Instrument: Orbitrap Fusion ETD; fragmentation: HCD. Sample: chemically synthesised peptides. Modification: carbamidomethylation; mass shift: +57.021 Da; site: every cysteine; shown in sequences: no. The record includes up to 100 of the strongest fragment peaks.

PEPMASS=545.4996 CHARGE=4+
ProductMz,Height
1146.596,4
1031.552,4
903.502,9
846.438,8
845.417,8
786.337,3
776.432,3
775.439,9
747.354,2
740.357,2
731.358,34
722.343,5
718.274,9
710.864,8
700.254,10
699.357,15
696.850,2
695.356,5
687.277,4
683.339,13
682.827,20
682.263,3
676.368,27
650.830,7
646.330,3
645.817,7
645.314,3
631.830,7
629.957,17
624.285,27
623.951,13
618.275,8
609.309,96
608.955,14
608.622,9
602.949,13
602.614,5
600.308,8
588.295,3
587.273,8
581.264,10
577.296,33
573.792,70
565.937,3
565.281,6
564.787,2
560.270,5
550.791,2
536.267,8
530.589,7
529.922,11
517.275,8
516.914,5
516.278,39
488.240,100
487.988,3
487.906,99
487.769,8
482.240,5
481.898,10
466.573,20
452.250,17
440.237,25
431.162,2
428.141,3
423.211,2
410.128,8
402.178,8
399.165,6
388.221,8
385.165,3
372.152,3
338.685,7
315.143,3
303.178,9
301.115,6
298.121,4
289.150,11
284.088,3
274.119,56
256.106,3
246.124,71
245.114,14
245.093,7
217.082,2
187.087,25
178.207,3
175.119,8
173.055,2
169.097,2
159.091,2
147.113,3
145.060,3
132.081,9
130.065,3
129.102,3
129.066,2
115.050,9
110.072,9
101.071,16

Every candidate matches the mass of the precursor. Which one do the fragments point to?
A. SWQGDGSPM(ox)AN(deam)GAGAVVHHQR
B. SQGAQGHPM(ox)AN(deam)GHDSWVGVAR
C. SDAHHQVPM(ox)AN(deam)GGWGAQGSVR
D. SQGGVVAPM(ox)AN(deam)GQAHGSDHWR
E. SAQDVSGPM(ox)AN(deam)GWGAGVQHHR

A, that is, SWQGDGSPM(ox)AN(deam)GAGAVVHHQR. Matched b and y ion counts: 23 for A, 1 for B, 1 for C, 2 for D and 8 for E.

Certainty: 99%
Ions assigned: 488.240 y14+++ iso1; 487.906 y14+++; 609.309 y12++; 246.124 a2; 573.792 y11++; 274.119 b2; 516.278 y10++; 731.358 y14++; 577.296 y4; 676.368 y5; 440.237 y3; 682.827 y13++; 452.250 y8++; 101.071 imm. Q; 699.357 y14-CH4SO++; 683.339 y13++ iso1; 289.150 y4++; 775.439 y6; 718.274 b7; 303.178 y2; 110.072 imm. H; 903.502 y8; 402.178 b3; 388.221 y6++; 175.119 y1; 487.769 y9++; 245.093 internal-PM(ox); 650.830 y13-CH4SO++; 338.685 y5++; 565.281 y11-NH3++; 301.115 internal-QGD; 560.270 y4-NH3; 516.914 y15+++; 1031.552 y10; 776.432 y6 iso1; 315.143 internal-WQ; 145.060 internal-GS; 256.106 b2-H2O; 129.066 internal-GA; 431.162 internal-PM(ox)AN(deam); 159.091 imm. W; 173.055 internal-GD; 423.211 y3-NH3